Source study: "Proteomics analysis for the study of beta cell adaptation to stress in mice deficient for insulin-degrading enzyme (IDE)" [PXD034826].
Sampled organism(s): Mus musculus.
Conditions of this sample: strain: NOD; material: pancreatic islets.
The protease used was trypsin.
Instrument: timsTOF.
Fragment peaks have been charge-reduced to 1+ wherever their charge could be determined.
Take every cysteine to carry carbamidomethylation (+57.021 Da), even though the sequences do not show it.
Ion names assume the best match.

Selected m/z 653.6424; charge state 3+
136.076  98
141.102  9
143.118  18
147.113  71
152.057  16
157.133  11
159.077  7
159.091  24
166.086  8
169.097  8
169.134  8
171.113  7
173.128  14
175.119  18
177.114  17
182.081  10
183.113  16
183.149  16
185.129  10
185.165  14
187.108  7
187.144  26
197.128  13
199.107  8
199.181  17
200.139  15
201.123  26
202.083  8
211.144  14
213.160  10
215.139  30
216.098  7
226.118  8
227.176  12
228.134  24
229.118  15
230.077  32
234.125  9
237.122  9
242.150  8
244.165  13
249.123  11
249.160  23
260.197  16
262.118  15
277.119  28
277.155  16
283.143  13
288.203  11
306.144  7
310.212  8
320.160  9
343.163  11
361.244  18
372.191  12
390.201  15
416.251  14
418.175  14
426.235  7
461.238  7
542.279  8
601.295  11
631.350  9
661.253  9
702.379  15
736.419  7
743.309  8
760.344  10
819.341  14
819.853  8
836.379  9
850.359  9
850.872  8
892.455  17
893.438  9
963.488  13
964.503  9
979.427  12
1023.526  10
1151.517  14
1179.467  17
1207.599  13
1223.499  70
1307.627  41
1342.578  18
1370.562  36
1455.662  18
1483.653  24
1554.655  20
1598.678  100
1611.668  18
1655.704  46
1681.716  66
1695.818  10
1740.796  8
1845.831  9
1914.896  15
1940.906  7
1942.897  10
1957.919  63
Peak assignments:
147.113 y1
200.139 a2
228.134 b2
260.197 y2
361.244 y3
736.419 y6
850.359 b14++
1223.499 b10
1342.578 a11
1370.562 b11
1455.662 a12
1483.653 b12
1598.678 b13
1681.716 b14-H2O
1845.831 y15
ID: LNEHFLNTTDFLDTIK + a calcium ion in place of two protons (+37.947 Da) (site open) [strong]
From protein: Isocitrate dehydrogenase [NADP], mitochondrial (Idh2, P54071); Position in protein: 427-442; Species: Mus musculus